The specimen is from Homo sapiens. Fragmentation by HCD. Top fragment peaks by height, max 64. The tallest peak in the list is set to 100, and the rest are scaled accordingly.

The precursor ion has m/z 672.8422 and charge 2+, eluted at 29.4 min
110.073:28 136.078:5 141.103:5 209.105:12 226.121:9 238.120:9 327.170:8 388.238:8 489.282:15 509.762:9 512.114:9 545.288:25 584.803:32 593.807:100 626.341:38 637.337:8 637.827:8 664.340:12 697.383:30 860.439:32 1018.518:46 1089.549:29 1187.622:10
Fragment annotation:
| m/z | ion |
|---|---|
| 110.073 | Imm-H |
| 136.078 | Imm-Y |
| 209.105 | int. AH |
| 226.121 | int. PAG |
| 238.120 | b3-H2O |
| 327.170 | b4 |
| 388.238 | y3 |
| 489.282 | y4 |
| 509.762 | y9 2+ |
| 545.288 | y10 2+ |
| 584.803 | y11-H2O 2+ |
| 593.807 | y11 2+ |
| 626.341 | y5 |
| 697.383 | y6 |
| 860.439 | y7 |
| 1018.518 | y9 |
| 1089.549 | y10 |
Suggested sequence: ASPAGTYAHTVNR, confident, 99%
Modifications: none
Molecular formula: C57H89N19O19
Precursor error: +8.6 ppm